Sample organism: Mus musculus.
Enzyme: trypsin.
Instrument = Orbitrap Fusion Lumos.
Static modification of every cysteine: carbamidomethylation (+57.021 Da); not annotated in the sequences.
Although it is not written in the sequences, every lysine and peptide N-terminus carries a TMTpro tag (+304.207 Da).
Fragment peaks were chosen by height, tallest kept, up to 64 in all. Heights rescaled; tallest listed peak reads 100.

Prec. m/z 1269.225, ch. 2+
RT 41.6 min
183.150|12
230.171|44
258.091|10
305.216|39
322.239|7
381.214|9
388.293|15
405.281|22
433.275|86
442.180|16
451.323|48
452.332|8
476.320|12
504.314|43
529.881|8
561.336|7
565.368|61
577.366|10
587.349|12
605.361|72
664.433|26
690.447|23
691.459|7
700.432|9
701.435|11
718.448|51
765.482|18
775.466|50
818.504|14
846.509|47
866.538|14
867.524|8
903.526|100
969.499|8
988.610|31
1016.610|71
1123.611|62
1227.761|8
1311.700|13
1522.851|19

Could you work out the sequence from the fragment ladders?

With m/z 1269.225 and charge 2+, the precursor has a neutral mass of 2536.435 Da.

From the C-terminus, the y series, with water plus one proton (19.018) as its origin:
y1 451.323: +432.305 = K(+304.21)
y2 565.368: +114.045 = N
y3 664.433: +99.065 = V
y4 765.482: +101.049 = T
y5 866.538: +101.056 = T
y7 1123.611: +257.073 = tentatively C(+57.02) + P, order unknown
y9 1311.700: +188.089 = tentatively S + T, order unknown
Subtract the last y ion from the whole peptide (MH+): 1225.74 = an unread stretch

The b-ion series, read from the N-terminus, with a start of 1.007 (one proton):
b1 433.275: +432.268 = Q with the terminal +304.21
b2 504.314: +71.039 = A
b3 605.361: +101.047 = T
b4 718.448: +113.087 = L/I
b5 775.466: +57.018 = G
b6 846.509: +71.043 = A
b7 903.526: +57.017 = G
b8 1016.610: +113.084 = L/I

b 1016.610 plus y 1311.700 differs from the neutral mass plus two protons by 210.14 = tentatively L/I + P, order unknown

Reading, N- to C-terminus: QATLGAGL<210.14><188.089><257.073>TTVNK (unresolved stretches are given as masses). I and L are not distinguished.

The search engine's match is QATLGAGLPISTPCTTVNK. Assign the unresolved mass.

210.14 = PI (calculated 210.137)
188.089 = ST (calculated 188.080)
257.073 = PC[Carbamidomethyl] (calculated 257.083)
The peptide's calculated mass is 2536.418 Da.

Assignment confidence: 99%
Peak labels:
258.091: internal PC
305.216: whole tag
405.281: a(1)
433.275: b(1)
451.323: y(1)
476.320: a(2)
504.314: b(2)
565.368: y(2)
577.366: a(3)
587.349: b(3)-H2O
605.361: b(3)
664.433: y(3)
690.447: a(4)
700.432: b(4)-H2O
718.448: b(4)
765.482: y(4)
775.466: b(5)
846.509: b(6)
866.538: y(5)
903.526: b(7)
988.610: a(8)
1016.610: b(8)
1123.611: y(7)
1311.700: y(9)